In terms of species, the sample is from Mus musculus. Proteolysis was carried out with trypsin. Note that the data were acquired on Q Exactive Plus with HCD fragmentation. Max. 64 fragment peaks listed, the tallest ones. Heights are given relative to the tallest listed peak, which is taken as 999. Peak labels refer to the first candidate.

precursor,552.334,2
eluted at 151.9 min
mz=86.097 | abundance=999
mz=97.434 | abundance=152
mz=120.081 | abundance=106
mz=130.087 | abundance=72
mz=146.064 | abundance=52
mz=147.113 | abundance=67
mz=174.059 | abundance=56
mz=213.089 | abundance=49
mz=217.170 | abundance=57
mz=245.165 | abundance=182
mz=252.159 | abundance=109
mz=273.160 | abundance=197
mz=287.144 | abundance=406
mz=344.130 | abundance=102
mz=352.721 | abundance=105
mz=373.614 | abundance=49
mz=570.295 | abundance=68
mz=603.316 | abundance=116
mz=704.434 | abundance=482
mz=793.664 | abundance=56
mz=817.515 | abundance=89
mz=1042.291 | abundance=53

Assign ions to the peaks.
147.113 (y(1) +K), 704.434 (y(6)), 352.721 (y(6)++), 817.515 (y(7) +L), 174.059 (b(1) +(ac)-M), 287.144 (b(2) +L), 130.087 (y(1)-NH3), 146.064 (a(1)), 86.097 (immonium L/I), 120.081 (immonium F)

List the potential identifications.
(ac)-MLLPVFTLK - 99%